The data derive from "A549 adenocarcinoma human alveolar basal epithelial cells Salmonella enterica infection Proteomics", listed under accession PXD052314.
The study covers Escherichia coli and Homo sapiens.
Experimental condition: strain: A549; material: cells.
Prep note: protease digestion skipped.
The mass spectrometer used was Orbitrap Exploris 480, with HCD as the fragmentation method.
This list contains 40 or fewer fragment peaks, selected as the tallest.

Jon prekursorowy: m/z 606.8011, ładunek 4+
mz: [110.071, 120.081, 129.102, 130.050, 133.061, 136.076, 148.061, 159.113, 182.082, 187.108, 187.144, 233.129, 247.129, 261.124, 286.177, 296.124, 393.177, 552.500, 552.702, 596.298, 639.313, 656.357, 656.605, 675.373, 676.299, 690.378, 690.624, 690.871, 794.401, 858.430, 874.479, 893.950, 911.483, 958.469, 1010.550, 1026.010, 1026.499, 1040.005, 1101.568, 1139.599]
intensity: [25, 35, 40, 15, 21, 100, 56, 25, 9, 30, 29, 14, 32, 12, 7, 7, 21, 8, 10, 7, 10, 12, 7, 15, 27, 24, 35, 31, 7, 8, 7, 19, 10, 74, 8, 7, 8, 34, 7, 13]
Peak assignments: 148.06: y1 | 247.13: y2 | 676.30: b5 | 1101.57: b9 | 794.40: b13 2+ | 858.43: b15 2+ | 893.95: b16 2+ | 596.30: b16 3+ | 958.47: b17 2+ | 639.31: b17 3+ | 1040.01: b18 2+ | 130.05: y1-H2O | 120.08: imm F | 136.08: imm Y
Top hit: FQERDPSKIKWGDAGAEYVVE
Confidence: 0.90
Error: -0.2 ppm | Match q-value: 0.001 | Protein match: Glyceraldehyde-3-phosphate dehydrogenase (GAPDH, P04406) | Organism: Homo sapiens | Measured neutral mass: 2423.175 Da | Order not fixed by the main ion series: F1-D5, P6-I9, K10-D13, A14-G15